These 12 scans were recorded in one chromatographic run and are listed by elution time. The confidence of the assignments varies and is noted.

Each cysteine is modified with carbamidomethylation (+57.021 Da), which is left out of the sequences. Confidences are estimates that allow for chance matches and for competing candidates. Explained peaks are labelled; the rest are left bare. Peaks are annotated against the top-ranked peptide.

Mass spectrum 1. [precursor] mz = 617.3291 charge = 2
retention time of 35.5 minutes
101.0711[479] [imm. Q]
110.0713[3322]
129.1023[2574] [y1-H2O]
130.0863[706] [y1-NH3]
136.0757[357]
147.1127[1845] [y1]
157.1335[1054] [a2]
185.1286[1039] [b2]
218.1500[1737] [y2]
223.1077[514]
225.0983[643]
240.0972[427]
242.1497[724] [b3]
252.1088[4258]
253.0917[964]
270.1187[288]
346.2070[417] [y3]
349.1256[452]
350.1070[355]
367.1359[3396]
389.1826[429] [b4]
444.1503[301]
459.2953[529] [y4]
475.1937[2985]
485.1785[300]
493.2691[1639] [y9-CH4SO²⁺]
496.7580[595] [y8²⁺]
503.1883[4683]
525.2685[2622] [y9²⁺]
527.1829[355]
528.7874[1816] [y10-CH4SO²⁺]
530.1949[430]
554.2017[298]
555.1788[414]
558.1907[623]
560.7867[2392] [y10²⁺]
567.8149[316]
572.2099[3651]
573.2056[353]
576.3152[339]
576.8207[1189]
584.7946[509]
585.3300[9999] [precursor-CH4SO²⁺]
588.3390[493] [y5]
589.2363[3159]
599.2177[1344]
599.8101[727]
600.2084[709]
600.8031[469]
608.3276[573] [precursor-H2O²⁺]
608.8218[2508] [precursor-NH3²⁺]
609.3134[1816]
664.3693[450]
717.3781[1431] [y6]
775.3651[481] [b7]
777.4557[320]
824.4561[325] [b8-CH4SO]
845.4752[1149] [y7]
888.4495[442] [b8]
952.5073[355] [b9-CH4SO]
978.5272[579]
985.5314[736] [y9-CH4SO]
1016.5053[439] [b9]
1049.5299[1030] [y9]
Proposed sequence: LAGM[Oxidation]KEELQAK
Match confidence: 99%

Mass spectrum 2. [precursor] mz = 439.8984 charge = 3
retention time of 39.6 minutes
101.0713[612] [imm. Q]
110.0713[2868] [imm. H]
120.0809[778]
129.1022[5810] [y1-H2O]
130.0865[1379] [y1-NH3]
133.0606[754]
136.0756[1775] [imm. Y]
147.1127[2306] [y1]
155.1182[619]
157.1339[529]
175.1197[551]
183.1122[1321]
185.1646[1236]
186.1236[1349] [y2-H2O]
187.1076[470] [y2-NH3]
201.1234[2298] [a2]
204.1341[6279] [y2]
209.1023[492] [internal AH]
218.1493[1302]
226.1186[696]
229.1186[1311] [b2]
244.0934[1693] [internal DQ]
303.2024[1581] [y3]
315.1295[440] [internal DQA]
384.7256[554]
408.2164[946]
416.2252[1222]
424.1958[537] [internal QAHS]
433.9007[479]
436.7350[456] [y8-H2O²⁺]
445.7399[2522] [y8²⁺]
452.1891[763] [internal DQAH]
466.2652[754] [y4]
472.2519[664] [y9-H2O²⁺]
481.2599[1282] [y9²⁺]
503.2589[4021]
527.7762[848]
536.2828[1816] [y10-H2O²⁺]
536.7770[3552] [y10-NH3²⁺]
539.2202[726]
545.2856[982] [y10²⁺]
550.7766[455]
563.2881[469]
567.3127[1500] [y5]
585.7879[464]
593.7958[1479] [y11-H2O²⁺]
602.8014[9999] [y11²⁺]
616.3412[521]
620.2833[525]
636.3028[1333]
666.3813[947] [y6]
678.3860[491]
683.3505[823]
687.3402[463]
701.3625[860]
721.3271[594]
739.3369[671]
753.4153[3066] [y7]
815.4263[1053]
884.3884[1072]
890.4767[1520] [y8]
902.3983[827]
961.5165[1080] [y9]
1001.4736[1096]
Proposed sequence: LDQAHSVTYVGK
Match confidence: 99%
Protein: GTPase HflX (hflX, A0A139LQQ1)
Organism: Bacteroides intestinalis
Probably co-isolated: KM[Oxidation]GVAPTISGPSR [z=3] - 175.1197 -> y1 | 416.2252 -> y4 | 503.2589 -> y5 | 616.3412 -> y6 | 701.3625 -> b7

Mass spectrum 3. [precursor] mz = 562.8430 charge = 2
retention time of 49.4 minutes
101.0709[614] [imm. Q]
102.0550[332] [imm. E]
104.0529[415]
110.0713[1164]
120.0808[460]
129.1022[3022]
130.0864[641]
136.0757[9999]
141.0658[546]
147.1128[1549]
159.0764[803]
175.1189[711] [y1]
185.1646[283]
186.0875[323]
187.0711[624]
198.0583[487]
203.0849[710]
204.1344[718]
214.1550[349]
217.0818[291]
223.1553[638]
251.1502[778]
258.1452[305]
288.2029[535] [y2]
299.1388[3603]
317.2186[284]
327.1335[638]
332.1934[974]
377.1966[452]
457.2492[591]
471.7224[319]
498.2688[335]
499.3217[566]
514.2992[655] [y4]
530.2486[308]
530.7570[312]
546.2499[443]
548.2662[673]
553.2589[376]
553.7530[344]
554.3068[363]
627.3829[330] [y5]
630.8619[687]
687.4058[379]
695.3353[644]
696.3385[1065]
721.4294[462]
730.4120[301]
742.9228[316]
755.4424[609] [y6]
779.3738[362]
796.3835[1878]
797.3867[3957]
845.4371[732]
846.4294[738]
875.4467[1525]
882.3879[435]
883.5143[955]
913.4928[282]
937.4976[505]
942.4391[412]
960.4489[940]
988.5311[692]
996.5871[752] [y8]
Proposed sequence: KLQQLPELR
Match confidence: 90%
Probably co-isolated: YYTFTDGQK [z=2] - 147.1128 -> y1 | 327.1335 -> b2 | 332.1934 -> y3 | 548.2662 -> y5 | 695.3353 -> y6 | 796.3835 -> y7

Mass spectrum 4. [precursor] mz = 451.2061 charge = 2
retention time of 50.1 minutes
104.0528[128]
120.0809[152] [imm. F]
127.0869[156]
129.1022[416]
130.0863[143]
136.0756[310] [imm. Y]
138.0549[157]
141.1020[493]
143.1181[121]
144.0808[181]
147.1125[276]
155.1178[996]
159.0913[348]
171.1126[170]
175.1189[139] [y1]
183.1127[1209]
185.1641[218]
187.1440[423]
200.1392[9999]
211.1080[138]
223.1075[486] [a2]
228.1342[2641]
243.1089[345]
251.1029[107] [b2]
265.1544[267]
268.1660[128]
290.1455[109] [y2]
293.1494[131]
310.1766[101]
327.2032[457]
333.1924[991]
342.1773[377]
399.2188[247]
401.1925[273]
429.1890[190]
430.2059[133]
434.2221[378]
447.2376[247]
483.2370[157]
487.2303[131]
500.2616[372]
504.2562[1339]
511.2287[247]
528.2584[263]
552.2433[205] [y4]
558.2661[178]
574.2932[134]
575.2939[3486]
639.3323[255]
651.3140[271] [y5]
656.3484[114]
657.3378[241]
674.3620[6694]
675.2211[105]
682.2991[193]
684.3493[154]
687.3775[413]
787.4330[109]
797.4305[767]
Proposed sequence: SYVFDDR
Match confidence: 90%
Probably co-isolated: NIVAGNWK [z=2] - 147.1125 -> y1 | 228.1342 -> b2 | 327.2032 -> b3 | 333.1924 -> y2 | 447.2376 -> y3 | 504.2562 -> y4 | 575.2939 -> y5 | 674.3620 -> y6

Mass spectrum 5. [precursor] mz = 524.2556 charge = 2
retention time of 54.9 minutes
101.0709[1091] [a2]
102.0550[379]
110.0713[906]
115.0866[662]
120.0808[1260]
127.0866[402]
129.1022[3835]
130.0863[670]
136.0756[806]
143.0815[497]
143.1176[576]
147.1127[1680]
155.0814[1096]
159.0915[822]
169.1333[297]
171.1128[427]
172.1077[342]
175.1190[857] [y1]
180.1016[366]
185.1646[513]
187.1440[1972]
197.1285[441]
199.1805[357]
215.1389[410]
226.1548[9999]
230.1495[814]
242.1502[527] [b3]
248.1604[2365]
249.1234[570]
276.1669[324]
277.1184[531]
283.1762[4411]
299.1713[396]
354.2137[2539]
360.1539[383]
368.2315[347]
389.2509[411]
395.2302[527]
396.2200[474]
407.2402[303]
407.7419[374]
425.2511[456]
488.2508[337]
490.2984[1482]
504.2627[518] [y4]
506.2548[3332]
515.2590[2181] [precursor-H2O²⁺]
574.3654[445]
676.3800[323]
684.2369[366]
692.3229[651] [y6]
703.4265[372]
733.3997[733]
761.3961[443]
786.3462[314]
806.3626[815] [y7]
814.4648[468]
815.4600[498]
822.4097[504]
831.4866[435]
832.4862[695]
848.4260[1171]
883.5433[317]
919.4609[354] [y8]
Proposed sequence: AGLNGMTMPR
Match confidence: 90%

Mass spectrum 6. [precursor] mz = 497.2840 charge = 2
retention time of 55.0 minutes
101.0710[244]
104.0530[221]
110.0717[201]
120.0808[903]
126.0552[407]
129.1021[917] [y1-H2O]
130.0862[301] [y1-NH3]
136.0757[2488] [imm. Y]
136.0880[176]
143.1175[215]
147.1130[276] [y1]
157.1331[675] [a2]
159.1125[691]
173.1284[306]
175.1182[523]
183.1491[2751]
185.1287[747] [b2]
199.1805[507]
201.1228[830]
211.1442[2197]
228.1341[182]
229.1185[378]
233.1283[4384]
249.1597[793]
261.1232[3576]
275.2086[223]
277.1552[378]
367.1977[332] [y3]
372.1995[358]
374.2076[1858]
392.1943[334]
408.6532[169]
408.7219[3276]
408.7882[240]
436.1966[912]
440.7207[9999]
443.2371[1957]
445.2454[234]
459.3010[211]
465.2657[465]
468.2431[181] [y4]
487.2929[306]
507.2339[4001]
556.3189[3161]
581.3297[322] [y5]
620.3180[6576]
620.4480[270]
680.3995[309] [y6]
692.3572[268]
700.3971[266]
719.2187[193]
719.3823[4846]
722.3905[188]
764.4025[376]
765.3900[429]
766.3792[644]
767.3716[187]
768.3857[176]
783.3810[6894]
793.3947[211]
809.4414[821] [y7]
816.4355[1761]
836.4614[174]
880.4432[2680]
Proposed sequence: IAEVLTYGK
Match confidence: 90%
Probably co-isolated: LPYLANM[Oxidation]R [z=2] - 175.1182 -> y1 | 211.1442 -> b2 | 374.2076 -> b3 | 436.1966 -> y3 | 487.2929 -> b4 | 507.2339 -> y4 | 620.3180 -> y5 | 783.3810 -> y6

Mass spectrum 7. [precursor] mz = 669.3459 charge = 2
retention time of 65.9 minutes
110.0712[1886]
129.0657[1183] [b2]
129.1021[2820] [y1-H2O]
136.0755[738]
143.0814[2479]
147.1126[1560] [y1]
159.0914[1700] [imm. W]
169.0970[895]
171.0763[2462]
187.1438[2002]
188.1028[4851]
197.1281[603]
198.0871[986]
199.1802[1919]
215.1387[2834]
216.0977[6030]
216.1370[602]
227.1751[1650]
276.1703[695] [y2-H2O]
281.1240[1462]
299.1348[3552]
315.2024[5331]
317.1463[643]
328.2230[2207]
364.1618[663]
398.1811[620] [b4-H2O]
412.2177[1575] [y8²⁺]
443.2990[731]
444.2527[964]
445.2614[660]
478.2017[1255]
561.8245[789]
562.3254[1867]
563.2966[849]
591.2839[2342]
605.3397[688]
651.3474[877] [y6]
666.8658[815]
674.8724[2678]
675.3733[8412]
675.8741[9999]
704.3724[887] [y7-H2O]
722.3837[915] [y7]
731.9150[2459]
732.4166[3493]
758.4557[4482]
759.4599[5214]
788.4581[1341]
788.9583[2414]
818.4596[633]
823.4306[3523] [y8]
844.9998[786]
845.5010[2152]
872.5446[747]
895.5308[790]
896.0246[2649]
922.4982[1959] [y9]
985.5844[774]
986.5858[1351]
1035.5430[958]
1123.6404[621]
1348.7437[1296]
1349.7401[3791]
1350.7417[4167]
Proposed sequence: GATWVTAAQTGFK
Match confidence: 90%
Probably co-isolated: NTTIIIPEHNIPAFKPAK [z=3] - 216.0977 -> b2 | 315.2024 -> y3 | 317.1463 -> b3 | 443.2990 -> y4 | 758.4557 -> y7 | 985.5844 -> y9 | 1348.7437 -> y12

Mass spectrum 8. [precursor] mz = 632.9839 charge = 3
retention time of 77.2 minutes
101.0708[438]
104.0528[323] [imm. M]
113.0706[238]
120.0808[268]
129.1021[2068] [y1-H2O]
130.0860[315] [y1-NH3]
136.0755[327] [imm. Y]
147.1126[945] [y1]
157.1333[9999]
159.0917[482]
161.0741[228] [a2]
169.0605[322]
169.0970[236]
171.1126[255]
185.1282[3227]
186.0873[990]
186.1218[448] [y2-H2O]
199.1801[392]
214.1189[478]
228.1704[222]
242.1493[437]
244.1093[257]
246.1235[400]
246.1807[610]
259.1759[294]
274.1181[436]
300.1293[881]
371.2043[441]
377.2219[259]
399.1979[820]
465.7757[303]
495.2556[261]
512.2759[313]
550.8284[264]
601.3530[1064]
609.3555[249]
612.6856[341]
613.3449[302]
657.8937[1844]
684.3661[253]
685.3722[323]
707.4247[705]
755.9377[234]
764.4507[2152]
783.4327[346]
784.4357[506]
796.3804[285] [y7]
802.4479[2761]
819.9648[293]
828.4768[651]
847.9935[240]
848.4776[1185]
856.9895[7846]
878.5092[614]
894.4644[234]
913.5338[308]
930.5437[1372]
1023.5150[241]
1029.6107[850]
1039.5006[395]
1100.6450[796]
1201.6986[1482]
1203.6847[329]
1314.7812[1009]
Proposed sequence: GMDLGTGKDLIDYTVNGK
Match confidence: 60%
Probably co-isolated: AIGQNVLTAVKPSQLMVK [z=3] - 185.1282 -> b2 | 242.1493 -> b3 | 246.1807 -> y2 | 377.2219 -> y3 | 802.4479 -> y7 | 930.5437 -> y8 | 1029.6107 -> y9 | 1100.6450 -> y10 | 1201.6986 -> y11 | 1314.7812 -> y12

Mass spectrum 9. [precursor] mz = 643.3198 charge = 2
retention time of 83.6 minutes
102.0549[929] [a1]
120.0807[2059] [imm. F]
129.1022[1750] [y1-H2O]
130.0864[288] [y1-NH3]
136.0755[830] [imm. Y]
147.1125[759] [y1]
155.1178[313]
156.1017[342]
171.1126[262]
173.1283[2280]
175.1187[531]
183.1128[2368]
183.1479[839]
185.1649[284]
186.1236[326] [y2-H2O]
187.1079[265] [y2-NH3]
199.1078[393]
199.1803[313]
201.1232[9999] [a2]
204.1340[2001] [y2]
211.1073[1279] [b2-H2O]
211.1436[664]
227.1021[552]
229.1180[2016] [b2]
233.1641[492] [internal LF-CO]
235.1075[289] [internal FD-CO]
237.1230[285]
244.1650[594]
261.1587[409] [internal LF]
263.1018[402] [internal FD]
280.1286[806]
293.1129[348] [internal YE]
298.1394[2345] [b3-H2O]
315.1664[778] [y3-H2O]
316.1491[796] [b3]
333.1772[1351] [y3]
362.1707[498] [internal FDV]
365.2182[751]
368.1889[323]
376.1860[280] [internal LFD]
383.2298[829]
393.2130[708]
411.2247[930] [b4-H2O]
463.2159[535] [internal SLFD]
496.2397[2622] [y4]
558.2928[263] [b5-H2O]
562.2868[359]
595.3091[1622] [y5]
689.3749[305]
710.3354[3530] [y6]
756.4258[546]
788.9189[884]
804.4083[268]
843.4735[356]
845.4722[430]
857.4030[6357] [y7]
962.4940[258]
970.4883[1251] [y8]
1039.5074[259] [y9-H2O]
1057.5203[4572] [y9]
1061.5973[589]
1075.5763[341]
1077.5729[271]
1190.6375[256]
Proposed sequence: EVSLFDVYEGK
Match confidence: 99%

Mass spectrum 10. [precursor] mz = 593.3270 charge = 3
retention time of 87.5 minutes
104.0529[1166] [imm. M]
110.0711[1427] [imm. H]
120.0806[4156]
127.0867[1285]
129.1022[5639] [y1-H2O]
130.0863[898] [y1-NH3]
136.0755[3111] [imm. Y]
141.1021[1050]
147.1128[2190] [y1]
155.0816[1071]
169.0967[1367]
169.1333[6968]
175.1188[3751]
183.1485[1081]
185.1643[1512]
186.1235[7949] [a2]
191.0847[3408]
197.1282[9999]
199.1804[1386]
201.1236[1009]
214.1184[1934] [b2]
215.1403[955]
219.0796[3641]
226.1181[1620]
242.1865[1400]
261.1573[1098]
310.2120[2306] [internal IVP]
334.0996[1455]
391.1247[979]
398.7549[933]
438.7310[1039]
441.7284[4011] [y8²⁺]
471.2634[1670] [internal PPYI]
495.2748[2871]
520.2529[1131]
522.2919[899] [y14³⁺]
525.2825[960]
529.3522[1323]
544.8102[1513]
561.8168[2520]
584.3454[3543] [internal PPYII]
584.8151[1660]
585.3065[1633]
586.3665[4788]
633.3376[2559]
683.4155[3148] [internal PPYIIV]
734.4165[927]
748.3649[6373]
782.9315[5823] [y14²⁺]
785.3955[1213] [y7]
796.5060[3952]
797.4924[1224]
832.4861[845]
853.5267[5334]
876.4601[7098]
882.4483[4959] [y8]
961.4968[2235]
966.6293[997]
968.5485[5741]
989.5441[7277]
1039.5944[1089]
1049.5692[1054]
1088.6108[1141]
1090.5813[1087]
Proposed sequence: NVPPYIIVPGMIEAHK
Match confidence: 90%
Probably co-isolated: M[Oxidation]ADGPLGGLLAR [z=2] - 175.1188 -> y1 | 219.0796 -> b2 | 391.1247 -> b4 | 586.3665 -> y6 | 796.5060 -> y8 | 853.5267 -> y9 | 968.5485 -> y10 | 1039.5944 -> y11

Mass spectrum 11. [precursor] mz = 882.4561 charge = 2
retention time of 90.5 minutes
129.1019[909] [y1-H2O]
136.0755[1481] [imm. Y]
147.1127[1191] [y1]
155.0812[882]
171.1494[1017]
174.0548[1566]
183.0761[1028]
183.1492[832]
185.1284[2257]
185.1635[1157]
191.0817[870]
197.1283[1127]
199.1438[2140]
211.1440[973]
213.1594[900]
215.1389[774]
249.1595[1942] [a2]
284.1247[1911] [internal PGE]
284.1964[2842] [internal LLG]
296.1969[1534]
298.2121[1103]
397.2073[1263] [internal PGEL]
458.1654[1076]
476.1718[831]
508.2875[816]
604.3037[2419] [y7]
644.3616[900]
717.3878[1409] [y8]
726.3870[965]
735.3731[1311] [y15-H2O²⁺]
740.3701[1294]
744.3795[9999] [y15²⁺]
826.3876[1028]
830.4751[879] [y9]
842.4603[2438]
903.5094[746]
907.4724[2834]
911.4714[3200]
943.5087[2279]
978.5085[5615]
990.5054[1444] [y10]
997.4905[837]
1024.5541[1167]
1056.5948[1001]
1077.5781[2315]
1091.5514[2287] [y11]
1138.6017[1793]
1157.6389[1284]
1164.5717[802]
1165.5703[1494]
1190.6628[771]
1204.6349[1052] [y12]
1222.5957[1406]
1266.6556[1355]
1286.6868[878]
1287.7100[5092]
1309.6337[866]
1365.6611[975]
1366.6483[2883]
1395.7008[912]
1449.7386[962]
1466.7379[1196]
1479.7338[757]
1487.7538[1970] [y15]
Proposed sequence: LYPGELTCLLGANGTGK
Match confidence: 99%
Probably co-isolated: VVVAEQNLGQFAGYLR [z=2] - 199.1438 -> b2 | 298.2121 -> b3 | 508.2875 -> y4 | 911.4714 -> y8 | 1024.5541 -> y9 | 1138.6017 -> y10 | 1266.6556 -> y11 | 1395.7008 -> y12 | 1466.7379 -> y13

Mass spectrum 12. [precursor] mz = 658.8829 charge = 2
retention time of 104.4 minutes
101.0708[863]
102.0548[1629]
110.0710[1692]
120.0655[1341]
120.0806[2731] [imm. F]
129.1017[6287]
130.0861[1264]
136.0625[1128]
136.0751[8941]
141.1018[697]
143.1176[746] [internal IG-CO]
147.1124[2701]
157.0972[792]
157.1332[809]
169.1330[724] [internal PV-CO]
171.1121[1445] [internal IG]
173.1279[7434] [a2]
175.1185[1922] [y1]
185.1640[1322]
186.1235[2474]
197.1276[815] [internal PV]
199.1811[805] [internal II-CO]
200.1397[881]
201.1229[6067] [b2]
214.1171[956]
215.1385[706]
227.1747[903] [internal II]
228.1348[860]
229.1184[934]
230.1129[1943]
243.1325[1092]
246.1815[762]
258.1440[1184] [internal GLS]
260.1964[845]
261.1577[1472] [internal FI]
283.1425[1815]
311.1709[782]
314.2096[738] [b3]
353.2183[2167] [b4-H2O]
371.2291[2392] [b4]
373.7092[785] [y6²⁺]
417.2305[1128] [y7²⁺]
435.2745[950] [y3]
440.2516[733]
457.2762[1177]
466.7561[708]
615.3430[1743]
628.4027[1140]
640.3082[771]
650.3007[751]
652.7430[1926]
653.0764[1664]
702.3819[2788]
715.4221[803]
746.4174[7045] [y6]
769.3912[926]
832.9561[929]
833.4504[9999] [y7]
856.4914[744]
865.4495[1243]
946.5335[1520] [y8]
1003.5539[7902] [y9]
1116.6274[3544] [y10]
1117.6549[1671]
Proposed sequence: SIIGLSPVDFIR
Match confidence: 99%

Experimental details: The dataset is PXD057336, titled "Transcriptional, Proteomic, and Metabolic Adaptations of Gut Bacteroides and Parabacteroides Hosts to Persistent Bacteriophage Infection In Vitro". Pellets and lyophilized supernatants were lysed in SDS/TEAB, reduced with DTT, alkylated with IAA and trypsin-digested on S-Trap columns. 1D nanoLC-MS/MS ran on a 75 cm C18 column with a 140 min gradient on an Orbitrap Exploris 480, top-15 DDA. The enzyme used for digestion was trypsin. The fragmentation method was HCD, and the measurements were made on Orbitrap Exploris 480.